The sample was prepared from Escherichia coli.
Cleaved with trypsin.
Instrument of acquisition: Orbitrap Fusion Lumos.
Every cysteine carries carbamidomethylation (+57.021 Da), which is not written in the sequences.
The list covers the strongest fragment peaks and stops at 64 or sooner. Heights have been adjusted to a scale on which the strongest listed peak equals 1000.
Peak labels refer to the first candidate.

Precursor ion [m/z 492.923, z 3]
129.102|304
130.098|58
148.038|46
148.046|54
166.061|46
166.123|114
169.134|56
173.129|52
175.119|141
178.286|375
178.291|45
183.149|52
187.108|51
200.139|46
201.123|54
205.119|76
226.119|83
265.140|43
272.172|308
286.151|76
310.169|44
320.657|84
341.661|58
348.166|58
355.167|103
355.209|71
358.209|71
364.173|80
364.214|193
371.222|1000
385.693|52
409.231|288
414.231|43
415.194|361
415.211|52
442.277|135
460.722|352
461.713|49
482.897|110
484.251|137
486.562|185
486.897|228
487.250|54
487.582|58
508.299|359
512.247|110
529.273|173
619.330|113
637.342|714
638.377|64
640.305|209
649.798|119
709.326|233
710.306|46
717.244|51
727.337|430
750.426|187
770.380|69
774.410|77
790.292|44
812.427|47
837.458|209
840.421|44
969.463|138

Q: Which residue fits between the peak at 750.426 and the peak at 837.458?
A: They sit 87.032 apart, and that matches serine (S) (residue mass 87.032).

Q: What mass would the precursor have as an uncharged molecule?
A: That works out to 1475.747 Da: (m/z − 1.00728) × 3.

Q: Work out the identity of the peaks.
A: 175.119 [y(1)] | 272.172 [y(2)] | 409.231 [y(3)] | 205.119 [y(3)^2] | 508.299 [y(4)] | 637.342 [y(5)] | 750.426 [y(6)] | 837.458 [y(7)] | 286.151 [b(2)] | 415.194 [b(3)] | 512.247 [b(4)] | 640.305 [b(5)] | 320.657 [b(5)^2] | 727.337 [b(6)] | 364.173 [b(6)^2] | 840.421 [b(7)] | 969.463 [b(8)] | 619.330 [y(5)-18] | 310.169 [y(5)-18^2] | 709.326 [b(6)-18] | 710.306 [b(6)-17] | 355.167 [b(6)-18^2] | 484.251 [a(4)] | 812.427 [a(7)] | 487.250 [prec-17^3] | 173.129 [int SI-28] | 201.123 [int SI] | 226.119 [int PQ] | 487.582 [prec-17^3 M+1]

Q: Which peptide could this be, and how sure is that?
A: REEPQSIEVHPR
Confidence in the match: confident, 99%

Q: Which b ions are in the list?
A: b2, b3, b4, b5, b6, b7 and b8.